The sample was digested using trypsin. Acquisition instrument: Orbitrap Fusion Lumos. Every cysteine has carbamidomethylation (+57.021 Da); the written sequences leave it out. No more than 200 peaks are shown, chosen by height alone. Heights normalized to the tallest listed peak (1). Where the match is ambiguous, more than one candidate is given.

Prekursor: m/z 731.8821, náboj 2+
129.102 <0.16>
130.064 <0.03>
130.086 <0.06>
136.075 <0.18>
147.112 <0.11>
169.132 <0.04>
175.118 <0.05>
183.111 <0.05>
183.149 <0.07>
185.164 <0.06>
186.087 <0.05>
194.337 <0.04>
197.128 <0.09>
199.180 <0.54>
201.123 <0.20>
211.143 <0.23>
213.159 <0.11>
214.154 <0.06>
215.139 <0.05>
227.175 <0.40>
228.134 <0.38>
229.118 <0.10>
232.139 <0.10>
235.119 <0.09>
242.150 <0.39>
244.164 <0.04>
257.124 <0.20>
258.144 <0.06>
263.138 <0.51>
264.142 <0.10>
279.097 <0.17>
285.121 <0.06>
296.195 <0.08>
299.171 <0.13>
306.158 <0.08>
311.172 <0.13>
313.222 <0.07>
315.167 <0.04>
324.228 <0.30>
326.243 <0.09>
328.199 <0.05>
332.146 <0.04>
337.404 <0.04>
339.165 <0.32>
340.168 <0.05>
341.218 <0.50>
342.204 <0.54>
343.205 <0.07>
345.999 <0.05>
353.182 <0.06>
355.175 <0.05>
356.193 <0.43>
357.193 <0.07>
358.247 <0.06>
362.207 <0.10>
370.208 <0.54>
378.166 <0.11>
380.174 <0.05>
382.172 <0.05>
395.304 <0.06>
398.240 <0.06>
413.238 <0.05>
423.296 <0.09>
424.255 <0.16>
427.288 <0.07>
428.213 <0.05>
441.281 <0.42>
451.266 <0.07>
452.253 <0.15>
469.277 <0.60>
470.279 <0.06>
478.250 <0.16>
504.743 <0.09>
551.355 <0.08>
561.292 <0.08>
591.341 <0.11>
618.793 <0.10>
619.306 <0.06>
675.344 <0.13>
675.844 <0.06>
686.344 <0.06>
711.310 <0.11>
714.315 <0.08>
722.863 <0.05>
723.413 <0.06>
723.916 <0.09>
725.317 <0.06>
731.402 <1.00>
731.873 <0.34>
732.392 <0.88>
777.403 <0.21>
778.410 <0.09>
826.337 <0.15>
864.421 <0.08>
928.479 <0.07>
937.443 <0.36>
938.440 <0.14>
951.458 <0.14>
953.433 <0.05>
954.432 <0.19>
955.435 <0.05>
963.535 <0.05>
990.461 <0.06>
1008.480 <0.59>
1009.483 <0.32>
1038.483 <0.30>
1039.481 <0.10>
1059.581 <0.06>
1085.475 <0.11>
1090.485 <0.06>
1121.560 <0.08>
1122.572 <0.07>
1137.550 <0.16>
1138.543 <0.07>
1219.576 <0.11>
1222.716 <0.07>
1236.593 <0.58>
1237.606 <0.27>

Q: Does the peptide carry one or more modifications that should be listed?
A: Yes, list oxidation on M8.

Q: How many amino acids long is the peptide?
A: Number of residues: 13.

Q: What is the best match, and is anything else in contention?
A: LLDICAAM[+15.9949]GLLEK (95%)

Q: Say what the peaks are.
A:
ion	m/z
y9	1008.480
y11	1236.593
b3	342.204
a2	199.180
b2	227.175
y9 isotope	1009.483
y11 isotope	1237.606
y7	777.403
y1-H2O	129.102
y12^2+	675.344
y1	147.112
y11-NH3	1219.576
y11^2+	618.793
y7 isotope	778.410
y9^2+	504.743
y10^2+	561.292
y10	1121.560
b3 isotope	343.205
y10 isotope	1122.572
y12^2+ isotope	675.844
b6	686.344
y2-H2O	258.144
y9-H2O	990.461
y1-NH3	130.086
p-H2O^2+	722.863
int GLLE	413.238
Probably mixed in: LLVVSSSPYLGDGR (2+), giving y1 175.118, y2 232.139, b3 326.243, y8 864.421, y10 1038.483, y11 1137.550